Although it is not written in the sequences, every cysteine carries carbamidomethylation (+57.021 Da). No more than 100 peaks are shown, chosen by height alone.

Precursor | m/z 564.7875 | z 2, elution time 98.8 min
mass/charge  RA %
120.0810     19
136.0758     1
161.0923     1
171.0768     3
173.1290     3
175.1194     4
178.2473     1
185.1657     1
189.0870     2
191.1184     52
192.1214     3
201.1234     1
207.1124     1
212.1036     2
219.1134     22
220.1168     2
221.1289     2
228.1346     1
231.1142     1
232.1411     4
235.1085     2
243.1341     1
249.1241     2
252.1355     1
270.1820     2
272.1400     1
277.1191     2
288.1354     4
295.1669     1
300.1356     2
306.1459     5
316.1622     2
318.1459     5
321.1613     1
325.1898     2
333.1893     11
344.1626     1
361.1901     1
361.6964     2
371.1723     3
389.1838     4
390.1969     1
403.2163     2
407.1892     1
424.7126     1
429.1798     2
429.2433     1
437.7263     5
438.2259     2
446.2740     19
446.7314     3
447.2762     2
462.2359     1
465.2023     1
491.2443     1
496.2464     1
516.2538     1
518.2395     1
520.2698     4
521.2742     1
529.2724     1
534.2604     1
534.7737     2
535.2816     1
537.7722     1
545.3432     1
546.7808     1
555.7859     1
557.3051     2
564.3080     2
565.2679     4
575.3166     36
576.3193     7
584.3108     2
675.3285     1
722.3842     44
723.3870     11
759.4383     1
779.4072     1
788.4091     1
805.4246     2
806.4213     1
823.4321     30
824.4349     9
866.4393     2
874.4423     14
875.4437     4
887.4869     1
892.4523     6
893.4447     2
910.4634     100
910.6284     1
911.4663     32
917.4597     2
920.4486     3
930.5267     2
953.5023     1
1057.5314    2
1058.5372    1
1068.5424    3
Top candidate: AFSTFELTGR 99%
Modifications: none | Error: -0.6 ppm | Intensity explained: 82% | Bond coverage: 9 of 9 | Protein match: Eukaryotic translation initiation factor 3 subunit B (eif-3.B, Q9XWI6) | Taxon: Caenorhabditis elegans
Peaks accounted for: y8 910.46 | a2 191.12 | y6 722.38 | y5 575.32 | y8 13C 911.47 | y7 823.43 | b2 219.11 | immonium F 120.08 | y4 446.27 | y6 13C 723.39 | y3 333.19 | y7 13C 824.43 | y5 13C 576.32 | y8-H2O 892.45 | b3 306.15 | y2 232.14 | b4-H2O 389.18 | y9-H2O^2 520.27 | b3-H2O 288.14 | y1 175.12 | y8-H2O^2 446.73 | a2 13C 192.12 | int ST-H2O 171.08 | int TF 249.12 | int FE 277.12 | y5-H2O 557.31 | int ST 189.09 | b2 13C 220.12 | int FS 235.11 | y7-H2O^2 403.22 | y4 13C 447.28 | y7-H2O 805.42 | y9 1057.53 | y6^2 361.70 | y8-NH3 893.44 | int TF-CO 221.13 | y3-NH3 316.16 | int STFE 465.20 | int ST-CO 161.09 | parent-H2O^2 555.79 | int EL 243.13 | int FS-CO 207.11 | y4-NH3 429.24 | y7-H2O 13C 806.42 | int TF-H2O 231.11 | b4 407.19 | y9 13C 1058.54 | y9^2 529.27

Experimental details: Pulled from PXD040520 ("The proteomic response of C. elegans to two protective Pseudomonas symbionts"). The biological material was derived from Caenorhabditis elegans. Sample details: material: whole body; genotype: wild type; treatment: Escherichia coli OP50 (control); time: 12 h post L4 (young adult); medium: peptone-free medium plates. Digestion protease: trypsin. Peptides were fragmented with HCD and the spectra were recorded on Orbitrap Fusion Lumos.